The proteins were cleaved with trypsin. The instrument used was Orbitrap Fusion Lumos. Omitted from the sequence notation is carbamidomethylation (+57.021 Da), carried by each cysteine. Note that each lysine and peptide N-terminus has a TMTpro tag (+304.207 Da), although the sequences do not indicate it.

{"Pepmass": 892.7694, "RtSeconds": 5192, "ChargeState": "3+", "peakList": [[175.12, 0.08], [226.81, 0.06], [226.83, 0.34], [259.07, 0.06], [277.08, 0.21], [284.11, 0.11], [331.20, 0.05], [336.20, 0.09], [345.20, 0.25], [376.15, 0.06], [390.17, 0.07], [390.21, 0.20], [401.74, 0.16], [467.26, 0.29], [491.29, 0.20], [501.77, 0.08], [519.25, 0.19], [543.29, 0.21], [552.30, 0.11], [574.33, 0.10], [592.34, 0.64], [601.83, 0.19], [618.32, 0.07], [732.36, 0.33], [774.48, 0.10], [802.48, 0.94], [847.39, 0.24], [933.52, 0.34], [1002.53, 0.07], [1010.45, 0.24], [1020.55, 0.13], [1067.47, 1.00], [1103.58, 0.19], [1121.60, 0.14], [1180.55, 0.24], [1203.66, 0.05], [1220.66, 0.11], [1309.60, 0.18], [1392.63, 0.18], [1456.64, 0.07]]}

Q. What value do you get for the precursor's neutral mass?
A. 2675.286 Da, obtained as 3 × (m/z − 1.00728).

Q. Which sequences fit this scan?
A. WTPIMSTVM(ox)EIGYDNVESQR
Conf.: high
Also possible: none close

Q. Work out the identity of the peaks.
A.
175.12 y1
390.21 y3
519.25 y4
618.32 y5
732.36 y6
847.39 y7
1010.45 y8
1067.47 y9
1180.55 y10
1309.60 y11
1456.64 y12
491.29 b1
592.34 b2
802.48 b4
933.52 b5
1020.55 b6
1121.60 b7
1220.66 b8
1392.63 y12-CH4SO
574.33 b2-H2O
1002.53 b6-H2O
1103.58 b7-H2O
774.48 a4
259.07 int(M(ox)E-H2O)
277.08 int(M(ox)E)
376.15 int(VM(ox)E)
390.17 int(M(ox)EI)

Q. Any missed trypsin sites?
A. Count: 0.